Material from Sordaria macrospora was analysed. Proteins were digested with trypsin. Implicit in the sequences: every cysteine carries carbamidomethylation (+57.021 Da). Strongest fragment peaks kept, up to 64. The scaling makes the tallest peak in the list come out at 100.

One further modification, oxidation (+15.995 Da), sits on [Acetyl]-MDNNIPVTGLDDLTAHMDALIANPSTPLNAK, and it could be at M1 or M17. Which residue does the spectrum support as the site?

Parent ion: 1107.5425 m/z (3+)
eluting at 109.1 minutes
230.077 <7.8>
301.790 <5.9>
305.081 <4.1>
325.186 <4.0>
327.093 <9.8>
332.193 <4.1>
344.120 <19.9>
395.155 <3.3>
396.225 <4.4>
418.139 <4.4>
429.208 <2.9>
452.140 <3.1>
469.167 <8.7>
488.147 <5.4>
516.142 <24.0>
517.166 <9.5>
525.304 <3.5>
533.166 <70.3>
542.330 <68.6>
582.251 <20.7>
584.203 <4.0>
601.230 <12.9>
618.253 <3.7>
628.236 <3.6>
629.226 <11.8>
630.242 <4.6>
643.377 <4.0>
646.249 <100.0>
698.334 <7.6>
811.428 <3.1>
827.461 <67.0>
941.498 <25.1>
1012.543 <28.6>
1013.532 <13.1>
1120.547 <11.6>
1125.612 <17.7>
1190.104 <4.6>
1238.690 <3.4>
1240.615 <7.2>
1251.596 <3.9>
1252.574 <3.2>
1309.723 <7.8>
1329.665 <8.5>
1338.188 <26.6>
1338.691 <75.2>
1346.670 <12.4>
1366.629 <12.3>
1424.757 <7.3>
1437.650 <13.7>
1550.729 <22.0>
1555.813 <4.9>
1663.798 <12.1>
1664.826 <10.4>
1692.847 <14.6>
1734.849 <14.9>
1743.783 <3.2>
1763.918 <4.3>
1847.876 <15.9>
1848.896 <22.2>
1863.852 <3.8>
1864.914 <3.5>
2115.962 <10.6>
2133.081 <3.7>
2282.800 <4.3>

The ions b4 at 533.166, b5 at 646.249 and y26(2+) at 1338.188 fit M1 and not M17. Result: site M1, [Acetyl]-M[Oxidation]DNNIPVTGLDDLTAHMDALIANPSTPLNAK.

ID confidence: very strong, 99%
Explained peaks:
230.077: int(DN)
305.081: b2
325.186: int(NIP)
332.193: y3
344.120: int(DNN)
396.225: int(IANP)
469.167: b4-CH4SO
516.142: b4-NH3
525.304: y5-NH3
533.166: b4
542.330: y5
582.251: b5-CH4SO
618.253: a5
628.236: b5-H2O
629.226: b5-NH3
643.377: y6
646.249: b5
827.461: y8
941.498: y9
1012.543: y10
1125.612: y11
1238.690: y12
1309.723: y13
1329.665: y26-NH3(2+)
1338.188: y26(2+)
1338.691: y26(2+)+i
1424.757: y14
1555.813: y15
1692.847: y16
1763.918: y17